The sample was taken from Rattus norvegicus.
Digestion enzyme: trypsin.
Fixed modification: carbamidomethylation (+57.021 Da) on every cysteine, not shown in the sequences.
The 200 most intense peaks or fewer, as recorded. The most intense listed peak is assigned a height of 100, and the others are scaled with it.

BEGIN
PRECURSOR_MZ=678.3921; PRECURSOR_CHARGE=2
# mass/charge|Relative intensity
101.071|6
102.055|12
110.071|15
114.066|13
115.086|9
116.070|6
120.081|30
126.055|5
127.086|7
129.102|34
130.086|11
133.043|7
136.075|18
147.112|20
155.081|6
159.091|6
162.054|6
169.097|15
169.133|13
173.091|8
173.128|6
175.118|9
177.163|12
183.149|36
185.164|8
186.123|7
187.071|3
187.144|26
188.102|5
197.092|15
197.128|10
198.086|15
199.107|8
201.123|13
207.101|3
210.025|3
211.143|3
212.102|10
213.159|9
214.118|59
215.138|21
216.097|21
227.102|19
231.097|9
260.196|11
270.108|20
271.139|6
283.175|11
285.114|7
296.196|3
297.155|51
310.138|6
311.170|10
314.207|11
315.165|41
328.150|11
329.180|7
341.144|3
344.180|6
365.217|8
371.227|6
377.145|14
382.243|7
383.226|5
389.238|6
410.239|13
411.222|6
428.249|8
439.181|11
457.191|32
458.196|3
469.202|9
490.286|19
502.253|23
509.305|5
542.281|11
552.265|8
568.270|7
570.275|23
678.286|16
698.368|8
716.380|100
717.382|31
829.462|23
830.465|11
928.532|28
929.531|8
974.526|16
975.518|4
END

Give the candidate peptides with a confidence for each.
VNTIVIPETELK
Reliability: 99%

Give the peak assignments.
y1 = 147.112, y2 = 260.196, y3 = 389.238, y4 = 490.286, y6 = 716.380, y7 = 829.462, y8 = 928.532, b2 = 214.118, b3 = 315.165, b4 = 428.249, y1-H2O = 129.102, y1-NH3 = 130.086, y3-H2O = 371.227, y6-H2O = 698.368, b2-NH3 = 197.092, b3-H2O = 297.155, b4-H2O = 410.239, b4-NH3 = 411.222, b5-H2O = 509.305, a2 = 186.123, int(TIV-H2O) = 296.196, int(PET-H2O) = 310.138, int(NTI-H2O) = 311.170, int(TIV) = 314.207, int(PET) = 328.150, int(NTI) = 329.180, int(TEL) = 344.180, int(PETE) = 457.191, int(PETEL) = 570.275, imm E = 102.055, int(PETE) M+1 = 458.196, y6 M+1 = 717.382, y7 M+1 = 830.465, y8 M+1 = 929.531

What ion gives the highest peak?
Ion: y6. m/z: 716.380. Corresponds to the last 6 residues (PETELK), charge 1+.

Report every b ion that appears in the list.
b2, b3 and b4.

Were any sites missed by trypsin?
None present.